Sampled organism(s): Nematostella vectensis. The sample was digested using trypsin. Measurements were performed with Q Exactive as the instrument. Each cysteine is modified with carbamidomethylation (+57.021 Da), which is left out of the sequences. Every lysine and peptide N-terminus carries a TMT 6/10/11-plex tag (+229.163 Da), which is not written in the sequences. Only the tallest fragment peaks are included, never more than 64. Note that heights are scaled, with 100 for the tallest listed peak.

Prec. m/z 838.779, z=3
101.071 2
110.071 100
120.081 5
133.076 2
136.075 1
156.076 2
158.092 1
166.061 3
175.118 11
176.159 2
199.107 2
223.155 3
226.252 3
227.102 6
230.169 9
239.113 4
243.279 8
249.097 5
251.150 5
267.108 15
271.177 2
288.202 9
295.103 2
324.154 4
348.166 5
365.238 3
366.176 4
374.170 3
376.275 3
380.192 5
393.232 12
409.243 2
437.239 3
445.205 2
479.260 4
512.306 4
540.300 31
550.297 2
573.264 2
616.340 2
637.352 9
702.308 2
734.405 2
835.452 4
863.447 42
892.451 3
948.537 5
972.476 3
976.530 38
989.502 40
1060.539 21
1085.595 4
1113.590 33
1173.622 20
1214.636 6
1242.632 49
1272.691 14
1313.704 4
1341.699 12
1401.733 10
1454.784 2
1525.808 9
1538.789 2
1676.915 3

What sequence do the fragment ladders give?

A precursor at m/z 838.779 with charge 3+ means a neutral mass of 2513.315 Da.

y-ion series, C-terminus onward, starting at 19.018 (water plus a proton):
y1 175.118: +156.100 = R
y2 288.202: +113.084 = L/I
y? 616.340: +328.138 = unidentified residues
y? 892.451: +276.111 = possibly E + F
y? 989.502: +97.051 = P
y? 1060.539: +71.037 = A
y? 1173.622: +113.083 = L/I
y? 1272.691: +99.069 = V
y? 1401.733: +129.042 = E
y? 1538.789: +137.056 = H
Final y -> MH+: 975.53 = unidentified residues

b ladder, read from the N-terminal end, beginning with a proton (1.007):
b1 393.232: +392.225 = Y with the terminal +229.16
b2 540.300: +147.068 = F
b3 637.352: +97.052 = P
b4 734.405: +97.053 = P
b5 863.447: +129.042 = E
b6 976.530: +113.083 = L/I
b7 1113.590: +137.060 = H
b8 1242.632: +129.042 = E
b9 1341.699: +99.067 = V
b10 1454.784: +113.085 = L/I
b11 1525.808: +71.024 = A

Result: YFPPELHEVLAP[gap 276.111][gap 328.138]LR, incomplete where a mass is shown. Each L may be isoleucine.

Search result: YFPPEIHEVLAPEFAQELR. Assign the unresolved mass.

276.111 Da is EF, whose residues add up to 276.111.
328.138 Da is AQE, whose residues add up to 328.138.
Calculated mass 2513.316 Da; observed 2513.315 Da.

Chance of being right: 99%
What each peak is:
imm(H): 110.071
b8: 1242.632
b5: 863.447
y8: 989.502
b6: 976.530
b7: 1113.590
b2: 540.300
y9: 1060.539
y10: 1173.622
HE internal: 267.108
y11: 1272.691
b9: 1341.699
b1: 393.232
y1: 175.118
y12: 1401.733
y2: 288.202
whole tag: 230.169
b3: 637.352
b11: 1525.808
a8: 1214.636
PE internal: 227.102
HEV-H2O internal: 348.166
IH internal: 251.150
imm(F): 120.081
EIH internal: 380.192
a6: 948.537
HE-H2O internal: 249.097
a7: 1085.595
HEV internal: 366.176
a5: 835.452
a9: 1313.704
HE-CO internal: 239.113
PPE internal: 324.154
IHEV internal: 479.260
a2: 512.306
y7: 892.451
y8-NH3: 972.476
a1: 365.238
PEF internal: 374.170
PPEI internal: 437.239
IH-CO internal: 223.155
y5: 616.340
PEFAQE internal: 702.308
b4: 734.405
y13: 1538.789
imm(Q): 101.071
b10: 1454.784
APEF internal: 445.205
PEFAQ internal: 573.264
y2-NH3: 271.177
PE-CO internal: 199.107
y1-NH3: 158.092
imm(Y): 136.075